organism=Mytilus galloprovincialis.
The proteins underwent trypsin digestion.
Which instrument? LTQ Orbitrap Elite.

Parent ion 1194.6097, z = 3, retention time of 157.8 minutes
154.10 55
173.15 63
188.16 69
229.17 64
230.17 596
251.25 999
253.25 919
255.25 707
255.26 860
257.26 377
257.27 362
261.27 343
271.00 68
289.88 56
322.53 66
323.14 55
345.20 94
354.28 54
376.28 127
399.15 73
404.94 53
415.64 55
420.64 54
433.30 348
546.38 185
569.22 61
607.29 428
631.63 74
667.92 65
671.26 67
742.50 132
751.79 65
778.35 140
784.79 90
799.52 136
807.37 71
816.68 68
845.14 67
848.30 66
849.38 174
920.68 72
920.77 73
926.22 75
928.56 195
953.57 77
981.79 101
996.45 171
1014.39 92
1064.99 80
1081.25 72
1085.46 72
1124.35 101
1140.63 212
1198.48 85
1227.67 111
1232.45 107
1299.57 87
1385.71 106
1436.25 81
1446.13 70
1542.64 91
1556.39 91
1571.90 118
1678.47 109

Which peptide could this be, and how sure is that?
#1 (+229.16)-DFDGNAFTVDDDK(+229.16)DDLISPDEGPVIGK(+229.16): 99%

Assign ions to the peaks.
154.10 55 none
173.15 63 none
188.16 69 none
229.17 64 none
230.17 596 tag ion
251.25 999 none
253.25 919 none
255.25 707 none
255.26 860 none
257.26 377 none
257.27 362 none
261.27 343 none
271.00 68 none
289.88 56 none
322.53 66 none
323.14 55 none
345.20 94 b1
354.28 54 none
376.28 127 y1
399.15 73 internal PDEG
404.94 53 none
415.64 55 none
420.64 54 none
433.30 348 y2
546.38 185 y3
569.22 61 none
607.29 428 b3
631.63 74 none
667.92 65 none
671.26 67 none
742.50 132 y5
751.79 65 none
778.35 140 b5
784.79 90 none
799.52 136 y6
807.37 71 none
816.68 68 none
845.14 67 none
848.30 66 none
849.38 174 b6
920.68 72 none
920.77 73 none
926.22 75 none
928.56 195 y7
953.57 77 none
981.79 101 none
996.45 171 b7
1014.39 92 none
1064.99 80 b15 2+
1081.25 72 none
1085.46 72 none
1124.35 101 none
1140.63 212 y9
1198.48 85 none
1227.67 111 y10
1232.45 107 none
1299.57 87 none
1385.71 106 none
1436.25 81 none
1446.13 70 none
1542.64 91 none
1556.39 91 none
1571.90 118 none
1678.47 109 none